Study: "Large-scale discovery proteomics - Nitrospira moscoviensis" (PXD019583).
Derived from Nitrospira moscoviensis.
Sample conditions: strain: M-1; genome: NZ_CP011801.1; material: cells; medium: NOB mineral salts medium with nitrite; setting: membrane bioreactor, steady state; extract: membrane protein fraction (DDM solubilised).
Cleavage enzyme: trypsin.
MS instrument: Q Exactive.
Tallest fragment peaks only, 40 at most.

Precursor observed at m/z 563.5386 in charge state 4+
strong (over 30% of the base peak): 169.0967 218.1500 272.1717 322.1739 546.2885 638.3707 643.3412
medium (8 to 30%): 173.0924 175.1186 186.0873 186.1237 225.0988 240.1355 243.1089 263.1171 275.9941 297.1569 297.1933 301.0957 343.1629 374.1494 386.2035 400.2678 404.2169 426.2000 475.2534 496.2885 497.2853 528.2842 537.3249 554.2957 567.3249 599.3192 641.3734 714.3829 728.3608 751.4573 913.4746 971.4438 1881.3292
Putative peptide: GKEAAAAEGGEPAKAGAAAPAAGEAK
How sure: very high
Chemical formula: C94H155N29O35; Calculated mass: 2250.1240 Da; Species: Nitrospira moscoviensis; Observed mass: 2250.125 Da
Fragment annotation: 169.10 b(2)-NH3 | 186.12 b(2) | 218.15 y(2) | 240.14 internal AAP | 297.16 b(3)-H2O | 297.19 internal PAK | 322.17 y(7)++ | 343.16 internal EAAA | 386.20 b(4) | 404.22 y(4) | 426.20 internal PAAGE | 475.25 y(5) | 496.29 internal PAKAGA | 546.29 y(6) | 599.32 b(7) | 643.34 y(7) | 714.38 y(8) | 728.36 b(8) | 913.47 y(11) | 971.44 b(11)